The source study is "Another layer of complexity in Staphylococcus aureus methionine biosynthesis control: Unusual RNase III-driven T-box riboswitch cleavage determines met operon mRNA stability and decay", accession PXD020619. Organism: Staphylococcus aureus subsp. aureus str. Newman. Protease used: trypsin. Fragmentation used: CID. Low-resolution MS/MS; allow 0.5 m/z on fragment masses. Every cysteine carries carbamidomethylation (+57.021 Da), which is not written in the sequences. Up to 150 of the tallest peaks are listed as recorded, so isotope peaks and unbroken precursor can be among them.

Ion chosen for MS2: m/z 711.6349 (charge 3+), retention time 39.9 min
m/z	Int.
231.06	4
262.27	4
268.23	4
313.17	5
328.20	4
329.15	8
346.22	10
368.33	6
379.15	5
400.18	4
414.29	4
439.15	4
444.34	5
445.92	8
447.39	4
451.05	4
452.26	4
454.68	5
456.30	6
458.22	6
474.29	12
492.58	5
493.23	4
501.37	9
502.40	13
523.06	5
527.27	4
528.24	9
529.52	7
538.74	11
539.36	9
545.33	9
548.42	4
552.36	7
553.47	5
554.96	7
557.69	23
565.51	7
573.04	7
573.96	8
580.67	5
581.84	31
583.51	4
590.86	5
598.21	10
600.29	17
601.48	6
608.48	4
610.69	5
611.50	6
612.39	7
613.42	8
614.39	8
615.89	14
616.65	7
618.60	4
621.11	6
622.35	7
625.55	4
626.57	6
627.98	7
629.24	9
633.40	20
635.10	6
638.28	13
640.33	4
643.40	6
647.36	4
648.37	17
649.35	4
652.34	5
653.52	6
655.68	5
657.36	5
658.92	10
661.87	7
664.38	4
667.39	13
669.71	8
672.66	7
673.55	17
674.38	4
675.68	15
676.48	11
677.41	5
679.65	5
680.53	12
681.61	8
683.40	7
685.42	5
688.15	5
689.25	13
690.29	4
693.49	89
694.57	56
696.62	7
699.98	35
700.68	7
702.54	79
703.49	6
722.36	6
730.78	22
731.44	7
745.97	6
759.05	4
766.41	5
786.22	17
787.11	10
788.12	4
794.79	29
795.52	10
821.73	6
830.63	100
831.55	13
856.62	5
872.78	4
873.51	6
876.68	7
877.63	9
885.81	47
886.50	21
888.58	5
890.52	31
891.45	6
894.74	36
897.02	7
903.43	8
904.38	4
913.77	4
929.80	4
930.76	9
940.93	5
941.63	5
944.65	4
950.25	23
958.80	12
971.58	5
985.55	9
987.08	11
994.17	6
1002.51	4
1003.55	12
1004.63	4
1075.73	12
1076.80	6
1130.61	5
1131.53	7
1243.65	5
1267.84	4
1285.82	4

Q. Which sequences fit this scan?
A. CGQQAQDDVQICTQCGHK (confidence 0.99)

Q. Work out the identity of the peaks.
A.
- y4, 501.37
- y5, 629.24
- y7, 890.52
- y7 2+, 445.92
- y8, 1003.55
- y10 2+, 615.89
- y14 2+, 830.63
- y15 2+, 894.74
- y16 2+, 958.80
- y17 2+, 987.08
- b3, 346.22
- b4, 474.29
- b5, 545.33
- b8, 903.43
- b9, 1002.51
- b10, 1130.61
- b11, 1243.65
- b12 2+, 702.54
- y13-H2O 2+, 786.22
- b8-NH3, 886.50
- b12-H2O 2+, 693.49
- b6 or y11 2+, 673.55
- y6 or y12 2+, 730.78
- y7 isotope, 891.45
- b8 isotope, 904.38
- y8 isotope, 1004.63

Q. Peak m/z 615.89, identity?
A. The ion y10 2+ gives the peak at m/z 615.89; it corresponds to the last 10 residues (VQICTQCGHK), charge 2+.

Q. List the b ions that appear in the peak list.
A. b3, b4, b5, b8, b9, b10, b11 and b12.

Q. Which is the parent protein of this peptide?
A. Membrane-associated protein TcaA (tcaA, A6QJJ7), residues 7 to 24.